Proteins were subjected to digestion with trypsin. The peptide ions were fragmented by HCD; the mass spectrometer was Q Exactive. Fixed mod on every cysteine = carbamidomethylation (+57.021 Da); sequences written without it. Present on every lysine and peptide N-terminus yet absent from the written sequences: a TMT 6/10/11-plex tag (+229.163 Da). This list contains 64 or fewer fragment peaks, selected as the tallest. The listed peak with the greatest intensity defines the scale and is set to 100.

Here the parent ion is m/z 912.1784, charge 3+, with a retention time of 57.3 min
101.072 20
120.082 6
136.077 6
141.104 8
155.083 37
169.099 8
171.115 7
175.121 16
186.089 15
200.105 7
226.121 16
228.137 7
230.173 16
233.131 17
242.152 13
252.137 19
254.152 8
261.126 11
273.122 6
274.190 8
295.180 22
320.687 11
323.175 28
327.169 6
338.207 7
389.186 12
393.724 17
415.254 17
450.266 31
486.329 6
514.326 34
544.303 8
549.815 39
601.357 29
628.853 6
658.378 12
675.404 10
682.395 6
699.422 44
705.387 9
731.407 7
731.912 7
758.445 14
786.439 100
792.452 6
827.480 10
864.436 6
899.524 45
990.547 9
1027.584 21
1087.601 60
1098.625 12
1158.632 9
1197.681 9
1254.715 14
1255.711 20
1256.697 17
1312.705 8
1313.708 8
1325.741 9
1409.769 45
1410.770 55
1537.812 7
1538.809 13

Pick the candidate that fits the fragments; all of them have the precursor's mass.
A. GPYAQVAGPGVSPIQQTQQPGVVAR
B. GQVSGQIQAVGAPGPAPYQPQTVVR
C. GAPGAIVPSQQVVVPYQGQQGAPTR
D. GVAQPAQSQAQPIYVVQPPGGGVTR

Choose B, GQVSGQIQAVGAPGPAPYQPQTVVR.

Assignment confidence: 0.99
Peak labels: 101.072 imm. Q; 136.077 imm. Y; 141.104 internal-AP-CO; 155.083 internal-PG; 169.099 internal-AP; 171.115 internal-AV; 175.121 y1; 186.089 internal-GQ; 200.105 internal-QA; 226.121 internal-QP; 228.137 internal-QV; 230.173 whole tag; 233.131 internal-PY-CO; 242.152 internal-QI; 252.137 internal-PGP; 261.126 internal-PY; 273.122 internal-SGQ; 274.190 y2; 323.175 internal-APGP; 327.169 internal-PQT; 389.186 internal-PYQ; 415.254 b2; 486.329 a3; 514.326 b3; 544.303 y9²⁺; 601.357 b4; 658.378 b5; 682.395 y6-NH3; 699.422 y6; 705.387 y13²⁺; 758.445 a6; 786.439 b6; 827.480 y7; 899.524 b7; 990.547 y8; 1027.584 b8; 1087.601 y9; 1098.625 b9; 1158.632 y10; 1197.681 b10; 1254.715 b11; 1255.711 b11 isotope; 1312.705 y12; 1313.708 y12 isotope; 1325.741 b12; 1409.769 y13; 1410.770 y13 isotope